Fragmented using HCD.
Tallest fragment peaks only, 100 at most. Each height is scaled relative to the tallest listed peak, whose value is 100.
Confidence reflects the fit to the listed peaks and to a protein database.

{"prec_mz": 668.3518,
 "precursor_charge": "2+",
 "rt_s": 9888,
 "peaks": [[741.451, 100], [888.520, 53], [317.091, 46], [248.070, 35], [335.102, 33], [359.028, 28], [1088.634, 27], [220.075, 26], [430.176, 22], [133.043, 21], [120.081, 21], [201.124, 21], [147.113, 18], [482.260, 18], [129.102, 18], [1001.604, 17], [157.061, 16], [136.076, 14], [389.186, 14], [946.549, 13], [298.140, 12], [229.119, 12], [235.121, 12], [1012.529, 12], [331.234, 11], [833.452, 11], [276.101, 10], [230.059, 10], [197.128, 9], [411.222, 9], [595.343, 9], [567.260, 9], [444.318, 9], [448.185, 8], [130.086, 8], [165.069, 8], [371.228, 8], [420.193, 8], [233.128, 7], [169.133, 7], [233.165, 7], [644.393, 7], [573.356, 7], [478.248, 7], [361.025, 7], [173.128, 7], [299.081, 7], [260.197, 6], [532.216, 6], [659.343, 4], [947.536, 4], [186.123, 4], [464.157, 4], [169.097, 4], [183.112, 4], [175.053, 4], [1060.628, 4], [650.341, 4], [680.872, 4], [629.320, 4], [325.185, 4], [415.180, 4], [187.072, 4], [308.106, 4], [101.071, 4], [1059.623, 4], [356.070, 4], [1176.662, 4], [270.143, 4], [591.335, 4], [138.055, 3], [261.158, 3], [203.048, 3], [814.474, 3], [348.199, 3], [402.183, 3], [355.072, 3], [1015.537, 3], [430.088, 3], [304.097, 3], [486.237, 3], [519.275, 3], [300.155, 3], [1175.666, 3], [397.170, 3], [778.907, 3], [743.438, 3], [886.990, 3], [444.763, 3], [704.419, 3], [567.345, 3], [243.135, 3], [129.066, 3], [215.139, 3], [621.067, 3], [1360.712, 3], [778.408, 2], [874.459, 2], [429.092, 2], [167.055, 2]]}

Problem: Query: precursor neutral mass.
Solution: The calculation (m/z − 1.00728) × 2 returns 1334.689 Da.

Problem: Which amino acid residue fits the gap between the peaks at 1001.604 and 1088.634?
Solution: The gap equals 87.030 and corresponds to serine (S), which has a residue mass of 87.032.

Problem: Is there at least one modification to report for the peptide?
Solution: Yes, it carries carbamidomethylation on C1.

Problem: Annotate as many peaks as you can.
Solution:
m/z 147.113: y1+ +K
m/z 260.197: y2+ +L
m/z 331.234: y3+ +A
m/z 444.318: y4+ +L
m/z 573.356: y5+ +E
m/z 644.393: y6+ +A
m/z 741.451: y7+ +P
m/z 371.228: y7++
m/z 888.520: y8+ +F
m/z 444.763: y8++
m/z 1001.604: y9+ +L
m/z 1088.634: y10+ +S
m/z 1175.666: y11+ +S
m/z 248.070: b2+ +C[+57.0215]S
m/z 335.102: b3+ +S
m/z 448.185: b4+ +L
m/z 129.102: y1-H2O+
m/z 130.086: y1-NH3+
m/z 230.059: b2-H2O+
m/z 317.091: b3-H2O+
m/z 430.176: b4-H2O+
m/z 133.043: a1+
m/z 220.075: a2+
m/z 420.193: a4+
m/z 659.343: parent-H2O++
m/z 169.097: PA internal
m/z 173.128: SL-CO internal
m/z 183.112: SL-H2O internal
m/z 201.124: SL internal
m/z 215.139: EL-CO internal
m/z 233.165: LF-CO internal
m/z 243.135: EL internal
m/z 261.158: LF internal
m/z 298.140: PAE internal
m/z 411.222: PAEL internal
m/z 482.260: PAELA internal
m/z 595.343: PAELAL internal
m/z 120.081: imm F
m/z 1176.662: y11+ M+1

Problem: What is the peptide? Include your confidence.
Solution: C[+57.0215]SSLFPAELALK
Est. probability: 99%